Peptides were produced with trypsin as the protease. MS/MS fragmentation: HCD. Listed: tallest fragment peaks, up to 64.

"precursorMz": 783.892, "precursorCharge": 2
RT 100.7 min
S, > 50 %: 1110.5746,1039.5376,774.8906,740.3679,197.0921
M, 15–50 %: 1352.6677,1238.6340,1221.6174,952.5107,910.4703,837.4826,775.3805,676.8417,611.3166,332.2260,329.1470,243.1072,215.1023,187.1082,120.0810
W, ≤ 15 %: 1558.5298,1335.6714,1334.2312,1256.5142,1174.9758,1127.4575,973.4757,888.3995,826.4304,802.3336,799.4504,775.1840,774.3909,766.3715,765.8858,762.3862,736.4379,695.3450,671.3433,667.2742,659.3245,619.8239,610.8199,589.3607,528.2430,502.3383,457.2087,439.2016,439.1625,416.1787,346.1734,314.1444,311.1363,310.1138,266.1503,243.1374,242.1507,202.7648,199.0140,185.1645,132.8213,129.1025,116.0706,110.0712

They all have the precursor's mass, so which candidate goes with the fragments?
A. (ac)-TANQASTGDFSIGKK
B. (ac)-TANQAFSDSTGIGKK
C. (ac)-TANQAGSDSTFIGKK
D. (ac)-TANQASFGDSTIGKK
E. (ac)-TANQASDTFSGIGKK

Candidate E. How many b and y ions match? 12 for A, 12 for B, 11 for C, 12 for D and 16 for E.

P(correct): 99%
What each peak is:
a1 116.07
immonium F 120.08
y1-H2O 129.10
a2 187.11
b2-H2O 197.09
b2 215.10
NQ internal 243.11
b3-H2O 311.14
ANQ internal 314.14
b3 329.15
y3 332.23
b4-H2O 439.20
b4 457.21
y5 502.34
b5 528.24
y6 589.36
y12-H2O++ 610.82
y12-NH3++ 611.32
y12++ 619.82
y13++ 676.84
y7 736.44
p-H2O++ 774.89
p-NH3++ 775.38
y8 837.48
y9 952.51
y10 1039.54
y11 1110.57
y12-NH3 1221.62
y12 1238.63
y13-NH3 1335.67
y13 1352.67